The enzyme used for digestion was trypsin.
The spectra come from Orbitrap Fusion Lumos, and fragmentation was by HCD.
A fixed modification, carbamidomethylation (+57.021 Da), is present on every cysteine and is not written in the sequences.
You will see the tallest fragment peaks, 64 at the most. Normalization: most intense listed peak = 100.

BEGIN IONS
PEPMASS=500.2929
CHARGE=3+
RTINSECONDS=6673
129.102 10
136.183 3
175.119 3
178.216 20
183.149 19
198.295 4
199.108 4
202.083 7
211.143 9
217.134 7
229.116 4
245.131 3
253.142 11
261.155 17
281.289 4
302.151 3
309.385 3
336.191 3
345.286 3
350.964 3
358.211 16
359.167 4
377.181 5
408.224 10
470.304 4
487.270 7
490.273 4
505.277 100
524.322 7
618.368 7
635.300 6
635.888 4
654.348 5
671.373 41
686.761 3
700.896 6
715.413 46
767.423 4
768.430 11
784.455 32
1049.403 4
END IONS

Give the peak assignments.
y3	261.155
y4	408.224
y5	505.277
y5++	253.142
y6	618.368
y7	715.413
y7++	358.211
b2	202.083
b6	671.373
b6++	336.191
b7	784.455
y1-H2O	129.102
b5-H2O	524.322
b6-NH3	654.348
b7-NH3	767.423
internal-IP-CO	183.149
internal-IP	211.143
internal-PF-CO	217.134
internal-PF	245.131
internal-PFG	302.151

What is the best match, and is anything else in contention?
  NSLKVEIPLPFGGK [very high]

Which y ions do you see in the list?
y3, y4, y5, y6 and y7.

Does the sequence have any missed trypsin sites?
1 in total, after K4.